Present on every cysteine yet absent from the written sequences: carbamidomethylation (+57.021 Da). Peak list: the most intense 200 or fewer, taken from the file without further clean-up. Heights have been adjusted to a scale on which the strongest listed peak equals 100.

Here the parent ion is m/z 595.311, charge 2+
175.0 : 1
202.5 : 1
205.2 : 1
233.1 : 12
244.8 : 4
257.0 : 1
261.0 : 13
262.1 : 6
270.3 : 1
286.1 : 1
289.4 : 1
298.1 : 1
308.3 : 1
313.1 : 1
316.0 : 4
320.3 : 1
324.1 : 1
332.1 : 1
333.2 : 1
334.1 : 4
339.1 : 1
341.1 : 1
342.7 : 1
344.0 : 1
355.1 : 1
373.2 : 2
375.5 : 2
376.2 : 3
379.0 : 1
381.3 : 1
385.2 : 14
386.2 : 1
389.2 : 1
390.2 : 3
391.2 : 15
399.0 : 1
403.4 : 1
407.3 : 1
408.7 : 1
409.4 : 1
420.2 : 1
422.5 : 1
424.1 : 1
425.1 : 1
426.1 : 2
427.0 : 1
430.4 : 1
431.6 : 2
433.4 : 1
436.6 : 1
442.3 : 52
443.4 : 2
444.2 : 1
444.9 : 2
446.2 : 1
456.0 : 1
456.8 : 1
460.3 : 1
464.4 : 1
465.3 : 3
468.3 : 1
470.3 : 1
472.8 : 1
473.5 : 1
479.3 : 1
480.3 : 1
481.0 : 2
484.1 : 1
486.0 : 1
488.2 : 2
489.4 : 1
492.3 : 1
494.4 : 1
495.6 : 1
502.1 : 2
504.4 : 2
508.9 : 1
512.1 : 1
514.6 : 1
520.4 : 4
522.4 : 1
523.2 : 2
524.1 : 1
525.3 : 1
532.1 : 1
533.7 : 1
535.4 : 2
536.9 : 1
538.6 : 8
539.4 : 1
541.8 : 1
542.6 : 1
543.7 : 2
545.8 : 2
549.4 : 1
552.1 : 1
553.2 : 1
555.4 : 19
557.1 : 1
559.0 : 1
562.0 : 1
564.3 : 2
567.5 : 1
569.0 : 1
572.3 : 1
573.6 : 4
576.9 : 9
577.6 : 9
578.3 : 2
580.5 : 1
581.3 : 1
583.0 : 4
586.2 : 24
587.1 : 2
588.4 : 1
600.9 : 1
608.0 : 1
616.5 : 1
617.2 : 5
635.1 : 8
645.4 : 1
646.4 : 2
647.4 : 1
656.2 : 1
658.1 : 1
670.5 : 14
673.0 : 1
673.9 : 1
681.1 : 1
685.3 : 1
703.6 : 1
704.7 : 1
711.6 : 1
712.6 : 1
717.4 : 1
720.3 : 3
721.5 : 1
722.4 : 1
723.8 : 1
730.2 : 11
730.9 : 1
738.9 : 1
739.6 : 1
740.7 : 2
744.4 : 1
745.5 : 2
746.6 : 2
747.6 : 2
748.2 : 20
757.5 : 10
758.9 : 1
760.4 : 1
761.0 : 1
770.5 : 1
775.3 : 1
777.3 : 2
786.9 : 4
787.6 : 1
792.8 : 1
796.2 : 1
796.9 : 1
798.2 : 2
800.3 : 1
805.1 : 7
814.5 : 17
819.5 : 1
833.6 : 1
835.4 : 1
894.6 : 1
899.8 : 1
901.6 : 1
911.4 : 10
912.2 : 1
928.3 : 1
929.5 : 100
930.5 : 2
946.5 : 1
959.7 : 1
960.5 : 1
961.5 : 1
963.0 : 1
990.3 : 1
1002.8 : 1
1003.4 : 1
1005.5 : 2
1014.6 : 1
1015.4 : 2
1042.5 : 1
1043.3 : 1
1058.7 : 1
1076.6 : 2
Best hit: LFDGSDIGPLR, 0.99
Formula: C53H84N14O17
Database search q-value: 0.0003
Residues the ladder does not order: P9-R11
Interpreted peaks: 233.1 a(2), 261.0 b(2), 376.2 b(3), 385.2 y(3), 386.2 y(3) iso1, 442.3 y(4), 443.4 y(4) iso1, 465.3 y(9)^2, 520.4 b(5), 555.4 y(5), 586.2 precursor-18^2, 617.2 b(6)-18, 635.1 b(6), 670.5 y(6), 720.3 a(7), 730.2 b(7)-18, 748.2 b(7), 757.5 y(7), 814.5 y(8), 911.4 y(9)-18, 929.5 y(9), 930.5 y(9) iso1, 1076.6 y(10)

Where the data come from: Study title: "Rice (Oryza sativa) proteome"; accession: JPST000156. Species of origin: Oryza sativa. Recorded for this sample: material: undifferentiated cultured cells; extract: tryptic digest; fraction: IEF fraction 1. The peptides come from proteins digested with trypsin. Measurements were performed with LTQ Orbitrap as the instrument. Fragment tolerance: 0.5 m/z.